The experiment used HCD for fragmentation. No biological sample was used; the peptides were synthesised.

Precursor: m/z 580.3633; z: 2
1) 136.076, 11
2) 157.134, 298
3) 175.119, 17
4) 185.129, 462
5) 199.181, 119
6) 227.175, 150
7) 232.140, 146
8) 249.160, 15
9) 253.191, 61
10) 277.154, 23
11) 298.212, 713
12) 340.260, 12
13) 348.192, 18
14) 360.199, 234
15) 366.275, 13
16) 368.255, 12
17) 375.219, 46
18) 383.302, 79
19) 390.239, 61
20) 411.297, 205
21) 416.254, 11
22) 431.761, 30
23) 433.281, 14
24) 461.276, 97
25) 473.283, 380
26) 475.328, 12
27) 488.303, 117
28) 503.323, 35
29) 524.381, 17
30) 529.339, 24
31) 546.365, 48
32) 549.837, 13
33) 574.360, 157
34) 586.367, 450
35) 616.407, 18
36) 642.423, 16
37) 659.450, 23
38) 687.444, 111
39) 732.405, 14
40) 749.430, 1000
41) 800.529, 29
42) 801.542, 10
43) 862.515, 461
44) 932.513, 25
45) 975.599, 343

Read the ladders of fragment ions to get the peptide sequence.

The precursor, m/z 580.3633 with charge state 2+, has neutral mass 1158.712 Da.

y ions read from the C-terminal end; the starting point is water plus a proton (19.018):
y1 175.119: +156.101 = R
y2 232.140: +57.021 = G
y3 360.199: +128.059 = Q
y4 473.283: +113.084 = L/I
y5 586.367: +113.084 = L/I
y6 749.430: +163.063 = Y
y7 862.515: +113.085 = L/I
y8 975.599: +113.084 = L/I
Difference between MH+ and the last y ion: 184.12 = a gap that fits A + L/I (order open)

Starting from a proton (1.007), the b series reads from the N-terminus:
b2 185.129: +184.122 = a gap that fits A + L/I (order open)
b3 298.212: +113.083 = L/I
b4 411.297: +113.085 = L/I
b5 574.360: +163.063 = Y
b6 687.444: +113.084 = L/I
b7 800.529: +113.085 = L/I
Subtract the last b ion from the whole peptide (MH+, less water): 341.18 = a gap (residues unknown)

So far the sequence reads (184.122 Da)LLYLLQGR, with masses in place of the unread parts. L stands for leucine or isoleucine, which have the same mass.

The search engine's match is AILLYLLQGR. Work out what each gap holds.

The gap of 184.122 is AI, calculated 184.121.
Calculated mass 1158.712 Da; observed 1158.712 Da.

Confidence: 99%
Ions assigned: 175.12: y1; 232.14: y2; 360.20: y3; 473.28: y4; 586.37: y5; 749.43: y6; 375.22: y6^2+; 862.52: y7; 431.76: y7^2+; 975.60: y8; 488.30: y8^2+; 185.13: b2; 298.21: b3; 411.30: b4; 574.36: b5; 687.44: b6; 800.53: b7; 732.41: y6-17; 157.13: a2; 383.30: a4; 546.37: a5; 659.45: a6; 199.18: int IL-28; 227.18: int IL; 249.16: int LY-28; 277.15: int LY; 340.26: int ILL; 390.24: int LLY; 503.32: int ILLY; 136.08: Imm-Y